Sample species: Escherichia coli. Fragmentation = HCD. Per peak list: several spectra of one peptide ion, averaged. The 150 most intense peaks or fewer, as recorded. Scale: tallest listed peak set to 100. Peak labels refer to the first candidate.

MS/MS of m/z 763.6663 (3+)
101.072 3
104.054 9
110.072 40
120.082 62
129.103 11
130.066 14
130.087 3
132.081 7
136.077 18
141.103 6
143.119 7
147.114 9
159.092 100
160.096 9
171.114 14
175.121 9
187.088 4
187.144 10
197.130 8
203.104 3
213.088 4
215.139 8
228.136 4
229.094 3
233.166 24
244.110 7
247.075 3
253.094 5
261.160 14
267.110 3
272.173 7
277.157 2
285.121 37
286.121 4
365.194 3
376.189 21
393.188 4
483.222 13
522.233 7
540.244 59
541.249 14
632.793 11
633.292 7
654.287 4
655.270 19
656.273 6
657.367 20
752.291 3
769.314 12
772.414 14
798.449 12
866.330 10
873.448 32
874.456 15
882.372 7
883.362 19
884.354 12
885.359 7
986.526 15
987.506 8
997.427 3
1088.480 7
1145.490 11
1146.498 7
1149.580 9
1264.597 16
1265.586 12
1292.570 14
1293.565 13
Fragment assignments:
| m/z | ion |
|---|---|
| 285.121 | y2 +HE |
| 483.222 | y4 +PT |
| 540.244 | y5 +G |
| 655.270 | y6 +N[Deamidated] |
| 769.314 | y7 +N |
| 997.427 | y9 +ID |
| 171.114 | b2 +LG |
| 1088.480 | b9 |
| 1292.570 | b11 +GF |
| 267.110 | y2-H2O |
| 522.233 | y5-H2O |
| 752.291 | y7-NH3 |
| 866.330 | y8-H2O |
| 143.119 | a2 |
| 1264.597 | a11 |
| 233.166 | internal FI-CO |
| 244.110 | internal GW |
| 253.094 | internal HD |
| 261.160 | internal FI |
| 376.189 | internal FID |
| 393.188 | internal GPTH |
| 101.072 | Q immonium |
| 110.072 | H immonium |
| 120.082 | F immonium |
| 136.077 | Y immonium |
| 159.092 | W immonium |
| 160.096 | W immonium isotope |
| 286.121 | y2 isotope |
| 541.249 | y5 isotope |
| 656.273 | y6 isotope |
| 1265.586 | a11 isotope |
| 1293.565 | b11 isotope |
First choice: LGWSQYHDTGFIDNN[Deamidated]GPTHE, probability 85%; else LGWSQYHDTGFIDN[Deamidated]NGPTHE, probability 10%
The doubt is over which residue is modified.
Matched intensity: 63%; Backbone bonds with an ion: 8 of 19